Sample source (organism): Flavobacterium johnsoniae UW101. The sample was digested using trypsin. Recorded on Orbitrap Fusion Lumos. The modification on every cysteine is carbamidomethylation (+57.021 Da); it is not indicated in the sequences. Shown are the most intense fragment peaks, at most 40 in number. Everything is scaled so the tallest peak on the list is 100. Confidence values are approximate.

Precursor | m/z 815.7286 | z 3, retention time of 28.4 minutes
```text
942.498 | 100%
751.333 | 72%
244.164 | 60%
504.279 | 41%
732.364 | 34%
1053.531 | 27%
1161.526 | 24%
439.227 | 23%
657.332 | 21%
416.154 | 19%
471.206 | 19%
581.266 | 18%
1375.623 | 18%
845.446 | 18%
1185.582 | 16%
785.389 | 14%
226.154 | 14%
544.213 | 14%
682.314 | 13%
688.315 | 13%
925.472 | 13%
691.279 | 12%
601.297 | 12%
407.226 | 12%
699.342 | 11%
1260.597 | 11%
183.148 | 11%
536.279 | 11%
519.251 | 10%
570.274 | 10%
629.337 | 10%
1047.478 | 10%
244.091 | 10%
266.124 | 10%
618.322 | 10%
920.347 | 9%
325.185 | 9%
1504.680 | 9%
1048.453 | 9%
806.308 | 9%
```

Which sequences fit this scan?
{"IKDYHQFDNVDQPINNPYPK": 0.99}

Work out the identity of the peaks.
* 226.154 = y2-H2O
* 244.091 = DQ internal
* 244.164 = y2
* 266.124 = HQ internal
* 325.185 = PIN internal
* 407.226 = y3
* 416.154 = DYH internal
* 439.227 = PINN internal
* 504.279 = y4
* 536.279 = PINNP internal
* 544.213 = DYHQ internal
* 581.266 = b9²⁺
* 601.297 = y5-NH3
* 618.322 = y5
* 629.337 = a5
* 657.332 = b5
* 688.315 = b11²⁺
* 699.342 = PINNPY internal
* 732.364 = y6
* 785.389 = b6
* 845.446 = y7
* 925.472 = y8-NH3
* 942.498 = y8
* 1047.478 = b8
* 1053.531 = y9-NH3
* 1161.526 = b9
* 1185.582 = y10
* 1260.597 = b10
* 1375.623 = b11